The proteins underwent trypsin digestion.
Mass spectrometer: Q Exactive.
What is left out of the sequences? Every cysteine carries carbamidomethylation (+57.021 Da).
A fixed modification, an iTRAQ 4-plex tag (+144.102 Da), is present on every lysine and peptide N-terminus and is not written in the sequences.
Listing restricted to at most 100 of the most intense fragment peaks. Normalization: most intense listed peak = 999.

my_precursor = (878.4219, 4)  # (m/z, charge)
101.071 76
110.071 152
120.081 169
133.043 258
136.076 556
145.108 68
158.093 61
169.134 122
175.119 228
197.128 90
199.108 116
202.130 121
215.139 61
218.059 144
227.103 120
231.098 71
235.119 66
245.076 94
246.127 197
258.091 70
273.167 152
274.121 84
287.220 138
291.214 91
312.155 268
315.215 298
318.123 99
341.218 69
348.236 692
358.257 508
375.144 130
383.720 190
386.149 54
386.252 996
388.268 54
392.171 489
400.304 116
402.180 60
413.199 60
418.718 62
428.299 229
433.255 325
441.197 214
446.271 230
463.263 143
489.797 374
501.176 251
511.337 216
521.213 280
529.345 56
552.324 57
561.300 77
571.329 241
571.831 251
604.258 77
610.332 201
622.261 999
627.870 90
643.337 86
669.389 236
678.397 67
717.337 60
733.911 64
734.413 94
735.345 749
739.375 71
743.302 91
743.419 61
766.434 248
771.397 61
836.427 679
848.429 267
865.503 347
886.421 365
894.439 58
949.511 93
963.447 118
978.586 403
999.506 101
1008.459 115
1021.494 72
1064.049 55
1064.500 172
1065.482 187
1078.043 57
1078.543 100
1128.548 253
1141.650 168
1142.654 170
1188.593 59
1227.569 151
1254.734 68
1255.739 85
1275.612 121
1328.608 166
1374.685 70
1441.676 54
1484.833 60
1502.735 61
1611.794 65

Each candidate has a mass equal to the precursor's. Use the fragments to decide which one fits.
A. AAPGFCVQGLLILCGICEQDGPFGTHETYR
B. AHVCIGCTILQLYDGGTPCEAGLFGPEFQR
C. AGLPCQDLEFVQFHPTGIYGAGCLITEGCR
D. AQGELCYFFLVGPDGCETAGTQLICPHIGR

(C)

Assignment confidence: 99%
Fragment annotation: immonium Q = 101.071, immonium H = 110.071, immonium F = 120.081, immonium C(cam) = 133.043, immonium Y = 136.076, whole tag = 145.108, y1-NH3+ = 158.093, y1+ = 175.119, internal IT-H2O = 197.128, internal PT = 199.108, internal IT = 215.139, internal GC = 218.059, internal TE = 231.098, internal HP = 235.119, internal CL-CO = 246.127, internal PC = 258.091, b2+ = 273.167, internal CL = 274.121, y2-NH3+ = 318.123, a3+ = 358.257, y3-NH3+ = 375.144, internal PCQ = 386.149, b3+ = 386.252, y3+ = 392.171, internal AGCL = 402.180, internal PCQD = 501.176, y4+ = 521.213, y5+ = 622.261, b5+ = 643.337, y6-H2O+ = 717.337, y6+ = 735.345, internal PCQDLE = 743.302, b6+ = 771.397, y7+ = 848.429, b7+ = 886.421, b8+ = 999.506, y8+ = 1008.459, b17++ = 1021.494, y9+ = 1065.482, b18++ = 1078.043, b18++ iso1 = 1078.543, b9+ = 1128.548, b10+ = 1275.612, b11+ = 1374.685, b12+ = 1502.735